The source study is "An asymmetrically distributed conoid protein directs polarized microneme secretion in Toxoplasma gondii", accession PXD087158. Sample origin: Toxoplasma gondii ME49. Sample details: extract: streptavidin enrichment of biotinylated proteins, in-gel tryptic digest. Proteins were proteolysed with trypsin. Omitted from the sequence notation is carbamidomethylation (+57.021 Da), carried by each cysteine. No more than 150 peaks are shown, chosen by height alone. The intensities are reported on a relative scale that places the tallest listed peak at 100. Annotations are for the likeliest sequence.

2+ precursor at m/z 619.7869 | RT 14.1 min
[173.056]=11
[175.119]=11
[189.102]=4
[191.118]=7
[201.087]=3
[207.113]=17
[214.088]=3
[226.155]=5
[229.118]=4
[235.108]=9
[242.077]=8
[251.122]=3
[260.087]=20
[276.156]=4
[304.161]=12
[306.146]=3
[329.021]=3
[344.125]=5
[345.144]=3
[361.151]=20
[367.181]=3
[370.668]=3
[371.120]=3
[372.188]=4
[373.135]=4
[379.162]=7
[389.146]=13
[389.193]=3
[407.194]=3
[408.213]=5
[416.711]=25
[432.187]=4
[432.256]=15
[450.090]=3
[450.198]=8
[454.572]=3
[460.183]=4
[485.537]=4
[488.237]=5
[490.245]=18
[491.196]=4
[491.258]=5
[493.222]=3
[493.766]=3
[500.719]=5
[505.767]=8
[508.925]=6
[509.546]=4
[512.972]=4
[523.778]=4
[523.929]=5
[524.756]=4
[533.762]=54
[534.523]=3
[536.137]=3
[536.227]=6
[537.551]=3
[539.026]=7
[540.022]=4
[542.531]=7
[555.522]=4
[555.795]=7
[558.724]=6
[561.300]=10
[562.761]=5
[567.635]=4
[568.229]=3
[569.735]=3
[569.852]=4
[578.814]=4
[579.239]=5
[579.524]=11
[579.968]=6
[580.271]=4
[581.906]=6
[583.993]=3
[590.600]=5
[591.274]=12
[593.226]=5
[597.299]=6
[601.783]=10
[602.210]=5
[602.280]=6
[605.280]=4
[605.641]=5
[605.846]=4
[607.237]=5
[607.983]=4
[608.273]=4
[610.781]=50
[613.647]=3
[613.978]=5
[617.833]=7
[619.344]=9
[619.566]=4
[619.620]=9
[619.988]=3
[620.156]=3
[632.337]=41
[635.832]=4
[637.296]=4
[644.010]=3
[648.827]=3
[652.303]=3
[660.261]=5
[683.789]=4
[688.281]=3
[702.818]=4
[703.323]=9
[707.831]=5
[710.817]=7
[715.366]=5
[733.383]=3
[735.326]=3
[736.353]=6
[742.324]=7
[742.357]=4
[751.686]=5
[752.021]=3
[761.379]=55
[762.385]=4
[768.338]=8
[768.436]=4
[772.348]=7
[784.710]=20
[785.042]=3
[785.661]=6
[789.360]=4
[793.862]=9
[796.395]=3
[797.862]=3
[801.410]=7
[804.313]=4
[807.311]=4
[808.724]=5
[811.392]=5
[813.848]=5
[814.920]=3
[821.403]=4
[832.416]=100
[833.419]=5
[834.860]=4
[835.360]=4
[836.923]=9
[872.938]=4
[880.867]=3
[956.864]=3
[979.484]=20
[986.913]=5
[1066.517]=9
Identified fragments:
m/z 175.119: y(1)
m/z 304.161: y(2)
m/z 432.256: y(3)
m/z 561.300: y(4)
m/z 632.337: y(5)
m/z 761.379: y(6)
m/z 832.416: y(7)
m/z 416.711: y(7) 2+
m/z 979.484: y(8)
m/z 490.245: y(8) 2+
m/z 1066.517: y(9)
m/z 533.762: y(9) 2+
m/z 591.274: y(10) 2+
m/z 173.056: b(2)
m/z 260.087: b(3)
m/z 607.237: b(6)
m/z 807.311: b(8)
m/z 372.188: y(6)-H2O 2+
m/z 524.756: y(9)-H2O 2+
m/z 242.077: b(3)-H2O
m/z 389.146: b(4)-H2O
m/z 460.183: b(5)-H2O
m/z 660.261: b(7)-H2O
m/z 579.239: a(6)
m/z 610.781: prec-H2O 2+
m/z 201.087: int. AE
m/z 207.113: int. SF-CO
m/z 235.108: int. SF
m/z 306.146: int. SFA
m/z 762.385: y(6) 13C
m/z 833.419: y(7) 13C
Possible peptides:
  GDSFAEAEKER (prob. 99%)
PTMs: none
Error: +1.4 ppm
Cleavages seen: 10 of 10
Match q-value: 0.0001
Source protein: AP2 domain transcription factor AP2XII-1 (AP2XII1, S8EQW3)
Organism: Toxoplasma gondii
Observed mass: 1237.559 Da